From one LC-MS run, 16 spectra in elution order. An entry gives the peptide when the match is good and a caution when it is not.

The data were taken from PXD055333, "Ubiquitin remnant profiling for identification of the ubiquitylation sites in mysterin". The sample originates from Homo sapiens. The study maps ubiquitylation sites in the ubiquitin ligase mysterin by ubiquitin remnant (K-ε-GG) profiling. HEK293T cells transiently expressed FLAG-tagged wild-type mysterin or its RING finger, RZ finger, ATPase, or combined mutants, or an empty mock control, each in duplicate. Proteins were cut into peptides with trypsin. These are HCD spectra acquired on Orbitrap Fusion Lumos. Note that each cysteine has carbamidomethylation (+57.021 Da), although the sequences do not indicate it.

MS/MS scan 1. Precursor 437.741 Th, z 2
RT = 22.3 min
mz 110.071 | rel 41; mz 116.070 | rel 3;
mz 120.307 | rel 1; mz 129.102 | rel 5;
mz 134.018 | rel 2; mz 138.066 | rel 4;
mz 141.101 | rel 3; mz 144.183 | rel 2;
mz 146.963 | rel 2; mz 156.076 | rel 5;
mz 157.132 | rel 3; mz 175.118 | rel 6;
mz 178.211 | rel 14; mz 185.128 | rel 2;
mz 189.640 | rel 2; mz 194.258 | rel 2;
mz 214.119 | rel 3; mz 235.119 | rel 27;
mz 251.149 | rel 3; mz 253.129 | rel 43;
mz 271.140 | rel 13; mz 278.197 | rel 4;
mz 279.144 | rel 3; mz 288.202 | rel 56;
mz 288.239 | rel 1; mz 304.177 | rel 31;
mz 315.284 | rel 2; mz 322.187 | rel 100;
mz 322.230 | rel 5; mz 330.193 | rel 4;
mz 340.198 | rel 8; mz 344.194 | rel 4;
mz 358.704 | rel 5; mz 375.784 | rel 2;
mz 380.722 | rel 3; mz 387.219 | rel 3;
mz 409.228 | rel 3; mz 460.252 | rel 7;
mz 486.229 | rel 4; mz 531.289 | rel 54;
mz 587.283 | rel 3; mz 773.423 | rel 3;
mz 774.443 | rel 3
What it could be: {"TK(+114.04)AGDLR": "confident, 98%"}
PTMs: a diglycine remnant of ubiquitin on K2 | Calculated monoisotopic mass: 873.4668 Da | Cleavages seen: 5 of 6 | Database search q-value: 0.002 | Protein: X-ray repair cross-complementing protein 6 (XRCC6, P12956) | Protein's organism: Homo sapiens
Matched peaks: 175.12 = y1 | 288.20 = y2 | 344.19 = b2 | 387.22 = y6(2+) | 460.25 = y4 | 486.23 = internal K(+114.04)AGD | 531.29 = y5 | 587.28 = b5 | 773.42 = y6

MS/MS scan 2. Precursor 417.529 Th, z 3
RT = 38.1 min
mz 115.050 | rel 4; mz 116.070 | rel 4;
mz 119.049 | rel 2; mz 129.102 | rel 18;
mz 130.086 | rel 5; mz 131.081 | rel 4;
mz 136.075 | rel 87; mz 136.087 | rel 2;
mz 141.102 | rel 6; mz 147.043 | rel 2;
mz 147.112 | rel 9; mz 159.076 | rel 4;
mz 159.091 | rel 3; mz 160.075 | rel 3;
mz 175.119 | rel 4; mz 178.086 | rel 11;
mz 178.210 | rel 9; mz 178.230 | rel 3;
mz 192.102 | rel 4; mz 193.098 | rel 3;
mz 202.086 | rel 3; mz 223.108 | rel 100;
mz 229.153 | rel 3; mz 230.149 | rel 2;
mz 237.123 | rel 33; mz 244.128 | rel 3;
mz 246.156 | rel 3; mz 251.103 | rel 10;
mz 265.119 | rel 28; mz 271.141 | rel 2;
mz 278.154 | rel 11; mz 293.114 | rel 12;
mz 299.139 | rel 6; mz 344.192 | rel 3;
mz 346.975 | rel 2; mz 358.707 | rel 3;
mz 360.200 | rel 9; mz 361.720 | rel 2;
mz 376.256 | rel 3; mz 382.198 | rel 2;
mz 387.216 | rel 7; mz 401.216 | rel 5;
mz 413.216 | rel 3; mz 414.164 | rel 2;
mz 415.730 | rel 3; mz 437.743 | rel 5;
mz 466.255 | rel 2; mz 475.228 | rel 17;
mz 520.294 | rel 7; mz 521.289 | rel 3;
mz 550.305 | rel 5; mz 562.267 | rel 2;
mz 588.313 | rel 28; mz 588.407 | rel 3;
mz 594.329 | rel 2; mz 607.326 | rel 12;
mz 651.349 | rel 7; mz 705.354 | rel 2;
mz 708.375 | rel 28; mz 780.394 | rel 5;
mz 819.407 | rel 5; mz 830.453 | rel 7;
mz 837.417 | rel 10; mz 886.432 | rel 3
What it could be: {"SYYETSK(+114.04)MK": "confident, 99%"}
PTMs: a diglycine remnant of ubiquitin on K7 | Calculated monoisotopic mass: 1249.5649 Da | Cleavages seen: 7 of 8 | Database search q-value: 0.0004 | Protein: Melanoma-associated antigen D2 (MAGED2, Q9UNF1) | Protein's organism: Homo sapiens
Matched peaks: 129.10 = y1-H2O | 130.09 = y1-NH3 | 136.08 = imm(Y) | 147.11 = y1 | 223.11 = a2 | 251.10 = b2 | 265.12 = internal YE-CO | 278.15 = y2 | 293.11 = internal YE | 414.16 = b3 | 520.29 = y3 | 562.27 = internal TSK(+114.04)M | 607.33 = y4 | 708.38 = y5 | 819.41 = y6-H2O | 837.42 = y6

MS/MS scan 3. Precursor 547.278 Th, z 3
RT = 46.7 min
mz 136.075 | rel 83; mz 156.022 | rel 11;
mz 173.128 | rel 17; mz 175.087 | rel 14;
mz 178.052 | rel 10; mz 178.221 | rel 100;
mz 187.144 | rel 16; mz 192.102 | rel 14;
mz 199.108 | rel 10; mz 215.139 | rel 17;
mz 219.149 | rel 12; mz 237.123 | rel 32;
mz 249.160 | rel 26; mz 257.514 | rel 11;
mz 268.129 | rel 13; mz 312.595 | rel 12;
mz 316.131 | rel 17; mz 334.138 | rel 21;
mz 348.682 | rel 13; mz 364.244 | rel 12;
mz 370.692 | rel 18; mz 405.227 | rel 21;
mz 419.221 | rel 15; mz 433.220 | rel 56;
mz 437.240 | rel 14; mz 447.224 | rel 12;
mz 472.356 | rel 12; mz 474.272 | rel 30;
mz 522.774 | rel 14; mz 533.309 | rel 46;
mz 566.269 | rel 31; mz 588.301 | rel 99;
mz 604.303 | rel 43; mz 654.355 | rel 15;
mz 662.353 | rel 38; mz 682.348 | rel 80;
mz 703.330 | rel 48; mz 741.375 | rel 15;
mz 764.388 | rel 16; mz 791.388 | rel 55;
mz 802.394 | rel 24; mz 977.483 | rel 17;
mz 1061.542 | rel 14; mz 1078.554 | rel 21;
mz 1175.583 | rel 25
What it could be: {"YTSIPTSVEESGKK(+114.04)": "tentative, 50%", "YTSIPTSVEESGK(+114.04)K": "tentative, 40%"}
Protein: Fanconi anemia group I protein (FANCI, Q9NVI1) | Protein's organism: Homo sapiens
Matched peaks, assuming the first: 136.08 = imm(Y) | 237.12 = a2 | 334.14 = b3-H2O | 447.22 = b4-H2O | 533.31 = y4 | 588.30 = y10(2+) | 662.35 = y5 | 791.39 = y6 | 977.48 = y8 | 1078.55 = y9 | 1175.58 = y10

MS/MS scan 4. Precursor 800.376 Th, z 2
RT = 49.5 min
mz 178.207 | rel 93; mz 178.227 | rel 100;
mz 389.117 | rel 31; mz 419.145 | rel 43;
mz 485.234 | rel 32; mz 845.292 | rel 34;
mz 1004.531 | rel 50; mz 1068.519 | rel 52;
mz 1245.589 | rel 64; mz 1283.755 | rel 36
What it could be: {"DTDSINLYK(+114.04)NM(+15.99)R": "tentative, 60%"}
Matched peaks: 419.15 = b4 | 1004.53 = y7-CH4SO | 1068.52 = y7

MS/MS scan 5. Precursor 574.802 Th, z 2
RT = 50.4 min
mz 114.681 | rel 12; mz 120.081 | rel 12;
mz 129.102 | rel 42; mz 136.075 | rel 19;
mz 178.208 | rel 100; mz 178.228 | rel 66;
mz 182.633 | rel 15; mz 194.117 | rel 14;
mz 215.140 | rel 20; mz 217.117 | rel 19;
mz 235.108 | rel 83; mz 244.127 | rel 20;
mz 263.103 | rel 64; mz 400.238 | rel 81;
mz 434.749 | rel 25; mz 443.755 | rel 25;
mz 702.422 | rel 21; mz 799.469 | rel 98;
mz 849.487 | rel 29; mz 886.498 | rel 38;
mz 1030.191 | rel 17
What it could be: {"DFSPEALK(+114.04)K": "leaning, 80%", "DFSPEALKK(+114.04)": "doubtful, 10%"}
Protein: Eukaryotic translation initiation factor 3 subunit H (EIF3H, O15372) | Protein's organism: Homo sapiens
Matched peaks, assuming the first: 120.08 = imm(F) | 129.10 = y1-H2O | 235.11 = a2 | 263.10 = b2 | 400.24 = y6(2+) | 434.75 = y7-H2O(2+) | 443.76 = y7(2+) | 702.42 = y5 | 799.47 = y6 | 886.50 = y7

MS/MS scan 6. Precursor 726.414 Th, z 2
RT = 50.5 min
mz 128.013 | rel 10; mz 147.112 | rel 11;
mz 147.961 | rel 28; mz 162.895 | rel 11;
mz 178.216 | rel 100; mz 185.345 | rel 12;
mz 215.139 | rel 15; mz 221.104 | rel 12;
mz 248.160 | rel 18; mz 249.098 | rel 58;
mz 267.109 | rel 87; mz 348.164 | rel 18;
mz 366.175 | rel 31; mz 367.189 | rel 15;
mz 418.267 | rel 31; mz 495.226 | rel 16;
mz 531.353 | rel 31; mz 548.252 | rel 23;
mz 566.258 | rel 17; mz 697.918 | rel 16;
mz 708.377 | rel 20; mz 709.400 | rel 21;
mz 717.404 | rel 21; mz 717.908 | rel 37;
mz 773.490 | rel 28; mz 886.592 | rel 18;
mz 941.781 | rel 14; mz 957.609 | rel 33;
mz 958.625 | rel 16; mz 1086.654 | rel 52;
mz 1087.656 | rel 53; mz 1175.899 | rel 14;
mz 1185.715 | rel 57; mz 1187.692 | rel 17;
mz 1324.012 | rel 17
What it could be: {"EHVEAIK(+114.04)IGLTK": "confident, 99%"}
PTMs: a diglycine remnant of ubiquitin on K7 | Calculated monoisotopic mass: 1450.8144 Da | Cleavages seen: 9 of 11 | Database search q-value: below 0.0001 | Protein: Outer kinetochore KNL1 complex subunit ZWINT (ZWINT, O95229) | Protein's organism: Homo sapiens
Matched peaks: 147.11 = y1 | 215.14 = internal LT | 248.16 = y2 | 249.10 = b2-H2O | 267.11 = b2 | 348.16 = b3-H2O | 366.18 = b3 | 418.27 = y4 | 495.23 = b4 | 531.35 = y5 | 548.25 = b5-H2O | 566.26 = b5 | 717.40 = precursor-H2O(2+) | 717.91 = precursor-NH3(2+) | 773.49 = y6 | 957.61 = y8 | 1086.65 = y9 | 1087.66 = y9+i | 1185.72 = y10

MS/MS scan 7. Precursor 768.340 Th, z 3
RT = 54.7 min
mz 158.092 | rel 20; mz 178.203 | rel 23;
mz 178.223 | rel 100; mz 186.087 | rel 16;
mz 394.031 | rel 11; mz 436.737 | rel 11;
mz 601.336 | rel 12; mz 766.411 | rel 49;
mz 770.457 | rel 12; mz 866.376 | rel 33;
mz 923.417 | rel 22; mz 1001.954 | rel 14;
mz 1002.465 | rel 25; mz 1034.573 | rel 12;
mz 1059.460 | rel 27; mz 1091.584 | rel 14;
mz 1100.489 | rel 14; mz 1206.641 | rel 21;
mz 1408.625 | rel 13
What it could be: {"NADGTICYDSTHYK(+114.04)ETWK": "tentative, 50%", "NADGTICYDSTHYKETWK(+114.04)": "doubtful, 10%"}
Matched peaks, assuming the first: 158.09 = a2 | 186.09 = b2 | 866.38 = y12(2+) | 1001.95 = y15(2+) | 1059.46 = y16(2+) | 1408.63 = y10

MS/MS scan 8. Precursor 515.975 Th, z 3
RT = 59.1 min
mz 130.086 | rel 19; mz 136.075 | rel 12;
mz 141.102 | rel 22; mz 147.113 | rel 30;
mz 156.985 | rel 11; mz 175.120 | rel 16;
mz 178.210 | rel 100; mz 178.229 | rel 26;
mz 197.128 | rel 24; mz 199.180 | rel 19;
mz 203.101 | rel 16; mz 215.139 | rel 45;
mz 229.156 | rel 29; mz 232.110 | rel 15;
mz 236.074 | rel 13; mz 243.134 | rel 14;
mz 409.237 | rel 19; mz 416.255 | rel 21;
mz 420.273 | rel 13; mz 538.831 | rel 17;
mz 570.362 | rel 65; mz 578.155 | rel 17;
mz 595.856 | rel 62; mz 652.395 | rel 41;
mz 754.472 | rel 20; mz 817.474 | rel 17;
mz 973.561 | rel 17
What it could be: {"ELIGK(+114.04)HAIPNLVK": "fairly confident, 90%"}
PTMs: a diglycine remnant of ubiquitin on K5 | Calculated monoisotopic mass: 1544.9039 Da | Cleavages seen: 4 of 12 | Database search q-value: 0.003 | Protein: Catenin delta-1 (CTNND1, O60716) | Protein's organism: Homo sapiens
Matched peaks: 130.09 = y1-NH3 | 147.11 = y1 | 215.14 = a2 | 229.16 = y2-NH3 | 243.13 = b2 | 570.36 = y5 | 595.86 = y10(2+) | 652.40 = y11(2+)

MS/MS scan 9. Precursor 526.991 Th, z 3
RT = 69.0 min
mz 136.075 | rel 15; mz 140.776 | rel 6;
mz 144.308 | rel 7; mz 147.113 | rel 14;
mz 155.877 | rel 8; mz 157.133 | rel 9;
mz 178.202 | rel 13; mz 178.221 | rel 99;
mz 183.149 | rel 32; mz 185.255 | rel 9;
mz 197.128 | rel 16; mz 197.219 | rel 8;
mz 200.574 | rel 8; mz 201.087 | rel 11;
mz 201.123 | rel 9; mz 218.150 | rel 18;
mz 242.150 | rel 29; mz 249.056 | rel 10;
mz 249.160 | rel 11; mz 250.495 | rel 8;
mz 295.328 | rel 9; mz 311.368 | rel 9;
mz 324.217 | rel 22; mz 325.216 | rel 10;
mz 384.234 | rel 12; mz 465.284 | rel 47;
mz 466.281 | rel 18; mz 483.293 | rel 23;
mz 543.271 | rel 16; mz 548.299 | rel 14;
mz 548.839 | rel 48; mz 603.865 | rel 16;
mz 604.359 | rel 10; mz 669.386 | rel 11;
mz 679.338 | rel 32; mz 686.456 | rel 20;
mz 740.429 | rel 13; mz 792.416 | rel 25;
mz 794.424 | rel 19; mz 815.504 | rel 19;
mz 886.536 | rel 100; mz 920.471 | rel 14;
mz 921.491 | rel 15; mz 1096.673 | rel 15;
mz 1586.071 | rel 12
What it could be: {"QLIQPIAEK(+114.04)IIAK": "confident, 99%"}
PTMs: a diglycine remnant of ubiquitin on K9 | Calculated monoisotopic mass: 1577.9505 Da | Cleavages seen: 7 of 12 | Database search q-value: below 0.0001 | Protein: Nucleoredoxin (NXN, Q6DKJ4) | Protein's organism: Homo sapiens
Matched peaks: 147.11 = y1 | 201.09 = internal AE | 201.12 = y2-NH3 | 218.15 = y2 | 242.15 = b2 | 465.28 = b4-H2O | 483.29 = b4 | 548.84 = y9(2+) | 603.87 = y10-H2O(2+) | 604.36 = y10-NH3(2+) | 686.46 = y5 | 815.50 = y6 | 886.54 = y7 | 1096.67 = y9

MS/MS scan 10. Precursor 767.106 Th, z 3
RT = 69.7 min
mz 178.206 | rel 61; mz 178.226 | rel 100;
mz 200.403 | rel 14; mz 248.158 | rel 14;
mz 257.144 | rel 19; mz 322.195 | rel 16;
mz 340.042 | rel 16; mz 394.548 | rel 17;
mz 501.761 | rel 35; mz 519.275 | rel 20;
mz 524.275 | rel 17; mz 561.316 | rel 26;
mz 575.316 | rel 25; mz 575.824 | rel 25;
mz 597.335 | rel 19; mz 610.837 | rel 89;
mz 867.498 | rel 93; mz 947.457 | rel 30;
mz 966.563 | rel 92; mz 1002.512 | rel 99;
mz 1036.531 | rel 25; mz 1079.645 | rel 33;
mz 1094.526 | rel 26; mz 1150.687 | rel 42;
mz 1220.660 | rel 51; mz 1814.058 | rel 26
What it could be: {"LSHLKPSSEGLAIVTK(+114.04)YITK": "fairly confident, 90%"}
PTMs: a diglycine remnant of ubiquitin on K16 | Calculated monoisotopic mass: 2298.2947 Da | Cleavages seen: 6 of 19 | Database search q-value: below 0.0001 | Protein: RNA-binding protein RO60 (RO60, P10155) | Protein's organism: Homo sapiens
Matched peaks: 248.16 = y2 | 575.32 = b11(2+) | 610.84 = b12(2+) | 867.50 = y6 | 966.56 = y7 | 1036.53 = b10 | 1079.65 = y8 | 1150.69 = y9 | 1220.66 = b12

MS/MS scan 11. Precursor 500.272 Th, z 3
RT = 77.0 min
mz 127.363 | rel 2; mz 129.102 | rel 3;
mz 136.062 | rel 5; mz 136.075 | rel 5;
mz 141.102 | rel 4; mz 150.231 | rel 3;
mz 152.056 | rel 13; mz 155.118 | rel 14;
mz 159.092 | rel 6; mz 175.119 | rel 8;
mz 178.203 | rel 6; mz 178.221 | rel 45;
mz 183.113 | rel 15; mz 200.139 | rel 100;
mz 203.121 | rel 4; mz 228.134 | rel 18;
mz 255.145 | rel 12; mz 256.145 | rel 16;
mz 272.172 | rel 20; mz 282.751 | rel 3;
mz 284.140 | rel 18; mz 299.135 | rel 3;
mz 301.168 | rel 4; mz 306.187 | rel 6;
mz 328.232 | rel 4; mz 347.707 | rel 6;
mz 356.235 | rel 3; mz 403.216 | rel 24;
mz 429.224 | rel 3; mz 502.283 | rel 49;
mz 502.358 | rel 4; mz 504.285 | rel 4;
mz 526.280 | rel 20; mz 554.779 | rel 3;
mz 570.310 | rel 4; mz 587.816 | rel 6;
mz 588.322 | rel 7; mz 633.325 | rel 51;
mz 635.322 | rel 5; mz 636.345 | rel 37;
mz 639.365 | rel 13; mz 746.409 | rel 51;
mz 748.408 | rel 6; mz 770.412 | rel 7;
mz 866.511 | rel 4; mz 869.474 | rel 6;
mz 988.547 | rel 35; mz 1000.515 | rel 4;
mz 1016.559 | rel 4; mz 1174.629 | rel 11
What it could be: {"NLPWK(+114.04)IMVMPR": "confident, 99%"}
PTMs: a diglycine remnant of ubiquitin on K5 | Calculated monoisotopic mass: 1497.7948 Da | Cleavages seen: 9 of 10 | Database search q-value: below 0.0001 | Protein: Ubiquitin carboxyl-terminal hydrolase 7 (USP7, Q93009) | Protein's organism: Homo sapiens
Matched peaks: 159.09 = imm(W) | 175.12 = y1 | 200.14 = a2 | 228.13 = b2 | 255.15 = y2-NH3 | 256.15 = internal PW-CO | 272.17 = y2 | 284.14 = internal PW | 403.22 = y3 | 429.22 = internal WK(+114.04) | 502.28 = y4 | 526.28 = internal PWK(+114.04) | 587.82 = y8(2+) | 588.32 = y8(2+)+i | 633.33 = y5 | 636.35 = y9(2+) | 639.37 = internal LPWK(+114.04) | 746.41 = y6 | 869.47 = internal PWK(+114.04)IMV | 988.55 = y7 | 1174.63 = y8

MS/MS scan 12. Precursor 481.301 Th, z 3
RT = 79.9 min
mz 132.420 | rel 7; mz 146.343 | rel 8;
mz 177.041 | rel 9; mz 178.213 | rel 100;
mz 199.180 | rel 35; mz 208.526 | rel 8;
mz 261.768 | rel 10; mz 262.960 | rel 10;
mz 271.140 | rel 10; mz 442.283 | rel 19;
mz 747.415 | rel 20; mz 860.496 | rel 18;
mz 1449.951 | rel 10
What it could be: {"LLLK(+114.04)LGTFGPLR": "fairly confident, 90%"}
PTMs: a diglycine remnant of ubiquitin on K4 | Calculated monoisotopic mass: 1440.8817 Da | Cleavages seen: 3 of 11 | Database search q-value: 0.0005 | Protein: Rho family-interacting cell polarization regulator 1 (RIPOR1, Q6ZS17) | Protein's organism: Homo sapiens
Matched peaks: 199.18 = a2 | 442.28 = y4 | 747.42 = y7 | 860.50 = y8

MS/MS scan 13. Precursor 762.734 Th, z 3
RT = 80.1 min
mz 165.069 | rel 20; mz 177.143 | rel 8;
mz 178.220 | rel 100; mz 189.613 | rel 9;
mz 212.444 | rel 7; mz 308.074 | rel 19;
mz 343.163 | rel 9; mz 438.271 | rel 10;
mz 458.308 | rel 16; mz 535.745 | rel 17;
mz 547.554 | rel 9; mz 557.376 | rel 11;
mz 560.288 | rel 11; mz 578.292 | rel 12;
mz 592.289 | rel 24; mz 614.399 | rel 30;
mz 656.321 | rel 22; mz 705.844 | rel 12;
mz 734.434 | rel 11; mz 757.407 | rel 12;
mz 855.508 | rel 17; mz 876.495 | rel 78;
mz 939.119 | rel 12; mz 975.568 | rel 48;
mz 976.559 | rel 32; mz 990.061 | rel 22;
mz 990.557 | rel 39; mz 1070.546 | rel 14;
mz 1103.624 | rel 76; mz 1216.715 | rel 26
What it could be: {"M(+15.99)CGNVK(+114.04)HLIQVDFGVLAVR": "fairly confident, 90%"}
PTMs: oxidation on M1 and a diglycine remnant of ubiquitin on K6 | Calculated monoisotopic mass: 2285.1773 Da | Cleavages seen: 8 of 18 | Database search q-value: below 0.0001 | Protein: E3 ubiquitin-protein ligase RNF213 (RNF213, Q63HN8) | Protein's organism: Homo sapiens
Matched peaks: 308.07 = b2 | 343.16 = internal QVD | 458.31 = y4 | 535.75 = b8(2+) | 557.38 = y5 | 592.29 = b9(2+) | 614.40 = y6 | 656.32 = b10(2+) | 705.84 = b11(2+) | 876.50 = y8 | 975.57 = y9 | 990.06 = y17(2+) | 990.56 = y17(2+)+i | 1103.62 = y10 | 1216.72 = y11

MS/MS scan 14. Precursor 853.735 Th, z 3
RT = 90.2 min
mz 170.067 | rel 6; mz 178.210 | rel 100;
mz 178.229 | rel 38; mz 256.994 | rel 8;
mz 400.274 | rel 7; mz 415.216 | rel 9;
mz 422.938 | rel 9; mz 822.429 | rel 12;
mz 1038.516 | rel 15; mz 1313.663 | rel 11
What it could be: {"DCGAILENMK(+114.04)QFSEAAQLYEK": "tentative, 60%"}
Matched peaks: 822.43 = y7 | 1038.52 = y9 | 1313.66 = y11

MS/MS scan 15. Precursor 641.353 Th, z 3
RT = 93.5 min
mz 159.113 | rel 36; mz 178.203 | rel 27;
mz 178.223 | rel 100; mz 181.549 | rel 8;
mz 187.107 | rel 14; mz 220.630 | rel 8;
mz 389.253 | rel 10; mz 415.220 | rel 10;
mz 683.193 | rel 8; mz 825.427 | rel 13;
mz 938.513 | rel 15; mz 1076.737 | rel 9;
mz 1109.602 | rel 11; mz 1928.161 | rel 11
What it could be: {"SVLDIGAGTGILSMFAK(+114.04)K": "fairly confident, 85%"}
PTMs: a diglycine remnant of ubiquitin on K17 | Calculated monoisotopic mass: 1921.0343 Da | Cleavages seen: 5 of 17 | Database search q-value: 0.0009 | Protein: Protein arginine N-methyltransferase 9 (PRMT9, Q6P2P2) | Protein's organism: Homo sapiens
Matched peaks: 159.11 = a2 | 187.11 = b2 | 389.25 = y2 | 415.22 = b4 | 825.43 = y6 | 938.51 = y7

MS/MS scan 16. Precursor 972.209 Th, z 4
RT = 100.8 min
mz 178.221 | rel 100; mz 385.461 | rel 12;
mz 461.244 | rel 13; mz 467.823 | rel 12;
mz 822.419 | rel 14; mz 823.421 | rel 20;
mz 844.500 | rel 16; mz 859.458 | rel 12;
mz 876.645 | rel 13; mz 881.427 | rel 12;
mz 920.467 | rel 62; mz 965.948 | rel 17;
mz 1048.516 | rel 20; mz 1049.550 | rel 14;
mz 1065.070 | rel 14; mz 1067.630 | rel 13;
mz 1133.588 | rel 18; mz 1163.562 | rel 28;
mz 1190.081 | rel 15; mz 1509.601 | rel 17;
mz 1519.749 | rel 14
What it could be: {"SKDEEADNDNYEVLFNLEELK(+114.04)LDQPFIDCIR": "tentative, 55%", "SK(+114.04)DEEADNDNYEVLFNLEELKLDQPFIDCIR": "doubtful, 5%"}
Matched peaks, assuming the first: 823.42 = y6 | 920.47 = y7 | 1048.52 = y8 | 1163.56 = y9 | 1509.60 = b13